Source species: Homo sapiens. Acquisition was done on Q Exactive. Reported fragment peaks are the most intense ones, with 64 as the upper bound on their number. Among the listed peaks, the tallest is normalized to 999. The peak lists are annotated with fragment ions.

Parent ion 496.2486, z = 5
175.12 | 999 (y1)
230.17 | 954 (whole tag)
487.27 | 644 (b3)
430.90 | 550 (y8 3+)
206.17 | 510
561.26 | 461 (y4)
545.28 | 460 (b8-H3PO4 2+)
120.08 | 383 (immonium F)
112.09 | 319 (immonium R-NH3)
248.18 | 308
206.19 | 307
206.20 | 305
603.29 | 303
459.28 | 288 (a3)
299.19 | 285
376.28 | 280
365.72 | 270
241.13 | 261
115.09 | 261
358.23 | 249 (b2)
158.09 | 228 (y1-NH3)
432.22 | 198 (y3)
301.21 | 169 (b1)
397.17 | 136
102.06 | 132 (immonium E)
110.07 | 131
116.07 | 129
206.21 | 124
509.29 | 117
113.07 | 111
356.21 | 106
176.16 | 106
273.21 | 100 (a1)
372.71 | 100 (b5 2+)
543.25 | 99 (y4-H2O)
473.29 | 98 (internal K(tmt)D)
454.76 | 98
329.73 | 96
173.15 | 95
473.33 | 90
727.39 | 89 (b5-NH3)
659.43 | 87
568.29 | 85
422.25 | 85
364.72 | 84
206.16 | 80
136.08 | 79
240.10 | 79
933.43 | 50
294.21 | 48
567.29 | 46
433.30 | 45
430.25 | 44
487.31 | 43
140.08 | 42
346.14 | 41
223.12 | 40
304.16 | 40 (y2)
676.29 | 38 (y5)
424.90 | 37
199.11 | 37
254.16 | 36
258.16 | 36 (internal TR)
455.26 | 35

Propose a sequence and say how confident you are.
(tmt)-AGETRFT(ph)DTRK(tmt)DEQER, probability 0.85; or (tmt)-AGETRFTDT(ph)RK(tmt)DEQER, probability 0.10